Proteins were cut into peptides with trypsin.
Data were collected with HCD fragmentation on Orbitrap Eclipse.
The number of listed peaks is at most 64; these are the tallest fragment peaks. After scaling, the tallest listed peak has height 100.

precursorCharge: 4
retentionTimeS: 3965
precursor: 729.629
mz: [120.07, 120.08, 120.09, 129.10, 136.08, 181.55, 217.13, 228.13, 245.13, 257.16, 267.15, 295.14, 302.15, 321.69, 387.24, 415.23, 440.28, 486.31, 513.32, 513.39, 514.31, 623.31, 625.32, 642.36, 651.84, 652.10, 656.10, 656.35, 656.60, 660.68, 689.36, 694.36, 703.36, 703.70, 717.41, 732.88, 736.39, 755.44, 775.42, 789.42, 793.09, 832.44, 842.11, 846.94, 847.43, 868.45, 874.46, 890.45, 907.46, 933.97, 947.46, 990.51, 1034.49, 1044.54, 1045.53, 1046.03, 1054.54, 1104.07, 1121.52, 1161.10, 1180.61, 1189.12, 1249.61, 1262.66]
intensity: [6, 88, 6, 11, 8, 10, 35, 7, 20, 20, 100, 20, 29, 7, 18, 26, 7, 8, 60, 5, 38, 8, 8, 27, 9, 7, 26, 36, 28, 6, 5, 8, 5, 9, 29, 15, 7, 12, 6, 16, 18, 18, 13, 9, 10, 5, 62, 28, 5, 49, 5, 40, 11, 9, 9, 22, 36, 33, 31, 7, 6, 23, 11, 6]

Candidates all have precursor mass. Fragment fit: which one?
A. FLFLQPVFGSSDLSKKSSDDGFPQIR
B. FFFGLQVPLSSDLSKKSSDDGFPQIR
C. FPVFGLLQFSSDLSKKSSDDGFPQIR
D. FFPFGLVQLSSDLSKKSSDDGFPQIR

D, peptide FFPFGLVQLSSDLSKKSSDDGFPQIR.

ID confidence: 99%
Fragment assignments: {"513.32": "y4", "257.16": "y4++", "717.41": "y6 +GF", "832.44": "y7 +D", "947.46": "y8 +D", "1034.49": "y9 +S", "1121.52": "y10 +S", "1249.61": "y11 +K", "625.32": "y11++", "689.36": "y12++ +K", "732.88": "y13++ +S", "789.42": "y14++ +L", "846.94": "y15++ +D", "890.45": "y16++ +S", "933.97": "y17++ +S", "990.51": "y18++ +L", "660.68": "y18+++", "1054.54": "y19++ +Q", "703.36": "y19+++", "1104.07": "y20++ +V", "736.39": "y20+++", "1189.12": "y22++ +GL", "793.09": "y22+++", "1262.66": "y23++ +F", "842.11": "y23+++", "874.46": "y24+++ +P", "656.10": "y24++++", "295.14": "b2 +FF", "1045.53": "y19-H2O++", "1046.03": "y19-NH3++", "1180.61": "y22-NH3++", "267.15": "a2", "217.13": "internal-FP-CO", "228.13": "internal-VQ", "245.13": "internal-FP", "302.15": "internal-PFG", "415.23": "internal-PFGL", "642.36": "internal-PFGLVQ", "120.08": "imm F", "656.35": "y24++++ isotope", "656.60": "y24++++ 2nd isotope", "703.70": "y19+++ isotope", "847.43": "y15++ isotope"}